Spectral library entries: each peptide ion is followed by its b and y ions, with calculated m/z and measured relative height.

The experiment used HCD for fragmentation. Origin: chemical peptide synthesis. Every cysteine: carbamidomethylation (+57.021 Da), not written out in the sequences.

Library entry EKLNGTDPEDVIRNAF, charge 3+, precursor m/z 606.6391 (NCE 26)
166.086: 64 (y1),
237.123: 8 (y2),
258.145: 3 (b2),
310.679: 4 (y5++),
351.166: 3 (y3),
360.214: 7 (y6++),
371.229: 7 (b3),
379.688: 4 (b7++),
417.727: 3 (y7++),
428.214: 4 (b8++),
485.272: 6 (b4),
492.735: 7 (b9++),
507.267: 46 (y4),
530.775: 83 (y9++),
542.293: 2 (b5),
550.249: 20 (b10++),
599.783: 9 (b11++),
620.352: 100 (y5),
643.341: 6 (b6),
656.325: 1 (b12++),
719.420: 35 (y6),
724.344: 3 (y13++),
734.376: 11 (b13++),
758.368: 73 (b7),
791.397: 22 (b14++),
826.916: 40 (b15++),
834.447: 76 (y7),
855.421: 2 (b8),
963.489: 10 (y8),
984.463: 8 (b9),
1060.542: 8 (y9),
1099.490: 25 (b10),
1198.559: 6 (b11)

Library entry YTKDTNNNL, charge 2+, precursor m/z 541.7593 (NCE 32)
132.102: 49 (y1),
246.145: 41 (y2),
265.118: 100 (b2),
362.169: 13 (b6++),
419.190: 34 (b7++),
508.240: 43 (b4),
609.288: 38 (b5),
723.331: 69 (b6),
818.400: 63 (y7),
837.374: 98 (b7),
919.448: 36 (y8),
951.417: 40 (b8)

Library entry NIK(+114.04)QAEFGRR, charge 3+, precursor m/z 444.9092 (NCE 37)
175.119: 40 (y1),
228.134: 5 (b2),
268.159: 20 (y4++),
332.680: 5 (y5++),
368.198: 23 (y6++),
388.242: 5 (y3),
432.228: 52 (y7++),
535.310: 14 (y4),
553.297: 100 (y8++),
609.839: 24 (y9++),
664.353: 6 (y5),
735.390: 7 (y6),
863.448: 4 (y7)

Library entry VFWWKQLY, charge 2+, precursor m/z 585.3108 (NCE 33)
182.081: 90 (y1),
247.144: 62 (b2),
295.165: 16 (y2),
423.224: 20 (y3),
433.223: 25 (b3),
462.242: 14 (y6++),
551.319: 100 (y4),
619.303: 8 (b4),
737.398: 78 (y5),
747.398: 7 (b5),
875.456: 36 (b6),
923.477: 60 (y6),
988.540: 14 (b7),
1070.546: 12 (y7)

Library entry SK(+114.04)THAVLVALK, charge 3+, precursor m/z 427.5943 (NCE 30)
147.113: 98 (y1),
215.655: 2 (y4++),
260.197: 56 (y2),
272.197: 6 (y5++),
284.646: 17 (b4++),
320.164: 13 (b5++),
330.177: 4 (b2),
331.234: 60 (y3),
369.698: 9 (b6++),
425.779: 31 (y8++),
430.302: 55 (y4),
431.225: 3 (b3),
475.775: 5 (b8++),
476.303: 100 (y9++),
543.386: 86 (y5),
568.284: 15 (b4),
597.372: 8 (y10++),
642.455: 48 (y6),
713.492: 52 (y7),
738.389: 9 (b6),
850.551: 13 (y8),
851.473: 11 (b7),
950.542: 5 (b8),
951.599: 12 (y9),
1021.579: 10 (b9)

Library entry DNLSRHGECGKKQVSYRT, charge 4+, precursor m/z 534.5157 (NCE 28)
230.077: 33 (b2),
526.262: 50 (y4),
537.267: 17 (b14+++),
598.301: 100 (y15+++),
635.995: 67 (y16+++),
678.340: 33 (y11++)

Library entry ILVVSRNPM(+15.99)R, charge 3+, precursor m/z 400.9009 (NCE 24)
175.119: 2 (y1),
227.175: 14 (b2),
326.244: 1 (b3),
388.695: 5 (y6++),
438.229: 18 (y7++),
487.764: 100 (y8++),
544.306: 42 (y9++)

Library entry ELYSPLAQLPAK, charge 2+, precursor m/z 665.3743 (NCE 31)
147.113: 8 (y1),
218.150: 4 (y2),
243.134: 54 (b2),
315.203: 44 (y3),
406.197: 11 (b3),
419.263: 59 (y8++),
428.287: 18 (y4),
462.779: 8 (y9++),
493.229: 5 (b4),
556.345: 10 (y5),
627.382: 32 (y6),
740.466: 15 (y7),
774.403: 2 (b7),
837.519: 100 (y8),
924.551: 42 (y9),
1087.615: 27 (y10)

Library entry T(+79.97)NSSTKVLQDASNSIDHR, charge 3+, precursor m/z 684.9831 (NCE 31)
156.593: 3 (y2++),
175.119: 15 (y1),
270.648: 1 (y4++),
296.064: 2 (b2),
312.178: 100 (y2),
314.164: 6 (y5++),
371.186: 11 (y6++),
414.702: 17 (y7++),
427.205: 24 (y3),
450.220: 16 (y8++),
507.734: 11 (y9++),
540.289: 19 (y4),
571.763: 9 (y10++),
627.321: 35 (y5),
628.305: 19 (y11++),
677.839: 9 (y12++),
741.364: 44 (y6),
741.887: 10 (y13++),
792.410: 13 (y14++),
813.872: 4 (b15++),
828.396: 66 (y7),
835.926: 24 (y15++),
879.442: 23 (y16++),
899.433: 28 (y8),
936.464: 11 (y17++),
1014.460: 35 (y9),
1039.482: 4 (b9),
1142.518: 13 (y10),
1255.603: 9 (y11),
1354.671: 3 (y12)

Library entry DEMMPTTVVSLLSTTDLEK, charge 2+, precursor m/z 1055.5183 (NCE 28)
147.113: 3 (y1),
245.077: 52 (b2),
276.155: 3 (y2),
376.117: 100 (b3),
389.239: 3 (y3),
504.266: 5 (y4),
507.158: 14 (b4),
604.211: 1 (b5),
605.314: 5 (y5),
706.362: 7 (y6),
793.394: 30 (y7),
802.443: 39 (y15++),
806.306: 3 (b7),
867.963: 12 (y16++),
905.374: 5 (b8),
906.478: 20 (y8),
1004.443: 3 (b9),
1019.562: 10 (y9),
1106.594: 37 (y10),
1205.662: 43 (y11),
1304.731: 16 (y12),
1317.643: 1 (b12),
1405.778: 7 (y13),
1506.826: 4 (y14),
1603.879: 57 (y15)

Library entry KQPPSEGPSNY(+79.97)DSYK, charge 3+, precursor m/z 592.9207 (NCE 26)
147.113: 6 (y1),
257.161: 14 (b2),
310.176: 1 (y2),
354.214: 5 (b3),
362.685: 5 (b7++),
397.208: 6 (y3),
435.157: 2 (y6++),
512.235: 7 (y4),
527.200: 74 (y8++),
538.298: 6 (b5),
555.711: 49 (y9++),
663.748: 2 (y11++),
667.341: 22 (b6),
712.274: 14 (y12++),
724.362: 39 (b7),
755.265: 14 (y5),
760.801: 100 (y13++),
869.308: 27 (y6),
956.340: 25 (y7),
1053.392: 10 (y8),
1110.414: 6 (y9)

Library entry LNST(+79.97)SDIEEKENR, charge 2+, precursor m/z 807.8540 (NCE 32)
175.119: 14 (y1),
228.134: 80 (b2),
289.162: 53 (y2),
315.166: 22 (b3),
418.204: 41 (y3),
459.238: 7 (y7++),
516.751: 5 (y8++),
546.299: 49 (y4),
560.267: 24 (y9++),
650.774: 3 (y10++),
675.342: 58 (y5),
694.290: 20 (y11++),
698.239: 16 (b6),
751.312: 26 (y12++),
804.385: 100 (y6),
917.469: 74 (y7),
1032.496: 64 (y8),
1119.528: 91 (y9),
1326.546: 4 (b11),
1387.574: 8 (y11)